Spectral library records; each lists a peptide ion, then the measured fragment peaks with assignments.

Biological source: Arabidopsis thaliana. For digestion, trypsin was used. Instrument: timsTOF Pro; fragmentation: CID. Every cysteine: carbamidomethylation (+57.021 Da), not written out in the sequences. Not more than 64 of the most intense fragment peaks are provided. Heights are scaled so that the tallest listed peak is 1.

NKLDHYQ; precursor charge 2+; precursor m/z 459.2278
285.222 0.10
297.157 0.09
310.147 0.18 (y_2)
320.178 0.21
348.168 0.16
356.239 0.41 (b_3)
366.182 0.84 (int LDH)
367.200 0.13
376.170 0.16
393.701 0.36 (y_6-NH3++)
400.226 0.09
405.741 0.11
416.158 0.18
419.202 0.13
428.941 0.10
429.221 0.13
442.210 0.19
442.224 0.17
447.202 0.28 (y_3)
447.219 0.19
448.214 0.13
470.232 0.09
471.271 0.14 (b_4)
476.264 0.11
476.280 0.12
477.260 0.11
501.256 0.15
504.258 0.47
516.834 0.12
529.245 0.40 (int LDHY)
540.946 0.10
545.204 0.15 (y_4-NH3)
545.334 0.10
549.320 0.18
549.343 0.12
562.235 0.65 (y_4)
563.299 0.38
575.372 0.09
576.332 0.10
578.311 0.10
580.331 0.43 (a_5)
591.297 0.28 (b_5-NH3)
608.327 0.60 (b_5)
608.345 0.17
626.392 0.10
629.307 0.11
639.332 0.17
657.351 0.11
667.332 0.09
675.320 1.00 (y_5)
682.340 0.09
718.386 0.10
726.359 0.12
735.400 0.37
754.360 0.34 (b_6-NH3)
771.388 0.13 (b_6)
772.407 0.12
789.398 0.09
795.392 0.12
803.426 0.24 (y_6)
803.430 0.19
813.399 0.68
900.444 0.38
917.460 0.65 (precursor)
Reliability: 98%

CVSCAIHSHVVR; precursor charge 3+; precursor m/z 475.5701
215.087 0.22
215.094 0.14
228.100 0.14
248.073 0.14 (int SC)
299.176 0.13 (y_5++)
319.107 0.11 (int SCA)
319.118 0.13
320.115 0.09
329.130 0.13 (b_3-H2O)
358.713 0.09
359.210 0.09
367.719 0.19
399.135 0.10
424.254 0.46 (y_7++)
429.247 0.10
436.284 0.09
442.750 0.11
452.769 0.11
454.570 0.10
458.739 0.13
459.771 0.11 (y_8++)
464.553 0.09
469.216 0.11
469.567 0.14 (precursor-H2O+++)
469.601 0.10
477.273 0.08
503.723 0.10
504.204 0.09
508.283 0.19
510.322 0.61 (y_4)
511.247 0.08
520.242 0.09
520.291 0.11
531.274 0.14 (y_9-NH3++)
533.279 0.09
539.789 0.18 (y_9++)
540.293 0.20 (y_9++ iso1)
541.257 0.15
574.313 0.10
579.358 0.15
581.422 0.08
583.307 0.73 (y_10++)
592.268 0.09
597.351 0.78 (y_5)
597.411 0.11
599.335 0.08
607.328 0.08
611.277 0.09
632.844 0.16 (y_11++)
717.398 0.11 (y_6-NH3)
721.446 0.08
734.412 1.00 (y_6)
735.443 0.23
747.366 0.24
748.337 0.10
763.390 0.50
765.379 0.13
824.395 0.11
847.496 0.08 (y_7)
848.543 0.08
878.495 0.09
918.528 0.08 (y_8)
918.553 0.13
1129.582 0.19
Reliability: 99%